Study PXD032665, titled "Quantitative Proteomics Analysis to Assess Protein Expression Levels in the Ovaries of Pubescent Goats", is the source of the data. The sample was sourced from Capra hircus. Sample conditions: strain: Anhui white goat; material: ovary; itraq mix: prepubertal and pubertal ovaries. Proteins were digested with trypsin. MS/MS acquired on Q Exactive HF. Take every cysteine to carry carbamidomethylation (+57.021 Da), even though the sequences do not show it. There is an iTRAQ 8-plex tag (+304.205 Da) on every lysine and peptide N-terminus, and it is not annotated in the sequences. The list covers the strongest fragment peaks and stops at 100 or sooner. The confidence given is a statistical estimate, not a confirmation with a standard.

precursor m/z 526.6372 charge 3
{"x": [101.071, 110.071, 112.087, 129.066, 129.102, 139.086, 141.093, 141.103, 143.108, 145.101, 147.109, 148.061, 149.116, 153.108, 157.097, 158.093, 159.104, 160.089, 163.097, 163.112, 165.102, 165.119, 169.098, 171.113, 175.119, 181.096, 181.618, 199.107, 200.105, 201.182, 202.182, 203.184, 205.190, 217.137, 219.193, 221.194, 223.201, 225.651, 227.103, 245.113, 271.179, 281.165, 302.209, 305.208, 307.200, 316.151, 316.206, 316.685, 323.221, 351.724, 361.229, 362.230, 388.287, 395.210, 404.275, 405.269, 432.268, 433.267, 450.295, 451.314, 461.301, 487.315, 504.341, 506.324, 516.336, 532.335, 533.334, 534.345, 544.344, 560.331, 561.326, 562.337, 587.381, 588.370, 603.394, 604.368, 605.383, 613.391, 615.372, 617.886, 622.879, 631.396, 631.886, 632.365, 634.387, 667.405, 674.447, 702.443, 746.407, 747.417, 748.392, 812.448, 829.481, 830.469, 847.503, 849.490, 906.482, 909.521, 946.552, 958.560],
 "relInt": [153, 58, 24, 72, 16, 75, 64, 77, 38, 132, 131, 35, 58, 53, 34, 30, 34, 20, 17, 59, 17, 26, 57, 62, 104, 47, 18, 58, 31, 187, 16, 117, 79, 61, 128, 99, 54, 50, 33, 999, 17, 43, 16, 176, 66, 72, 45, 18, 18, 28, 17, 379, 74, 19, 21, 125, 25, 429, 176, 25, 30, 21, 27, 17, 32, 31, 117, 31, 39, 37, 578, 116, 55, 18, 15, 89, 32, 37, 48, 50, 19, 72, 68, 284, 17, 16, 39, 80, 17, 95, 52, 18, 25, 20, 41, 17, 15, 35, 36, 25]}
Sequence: GAQAPTKAPE (secure, 99%)
Chemical formula: C55[13C]14H116N18[15N]2O21
Monoisotopic mass: 1576.9034 Da
Precursor error: -8.6 ppm
Bonds covered: 9 of 9
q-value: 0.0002
Ions assigned: 101.071 = immonium Q; 141.103 = int(AP-CO); 148.061 = y_1; 169.098 = int(AP); 171.113 = int(PT-CO); 181.096 = int(PT-H2O); 199.107 = int(PT); 200.105 = int(AQ); 227.103 = y_2-H2O; 245.113 = y_2; 316.151 = y_3; 362.230 = b_1; 405.269 = a_2; 433.267 = b_2; 504.341 = int(KA); 533.334 = a_3; 561.326 = b_3; 604.368 = a_4; 622.879 = b_7-H2O^2; 631.886 = b_7^2; 632.365 = b_4; 667.405 = b_8^2; 702.443 = int(APTK); 812.448 = b_6-H2O; 830.469 = b_6; 849.490 = y_5; 946.552 = y_6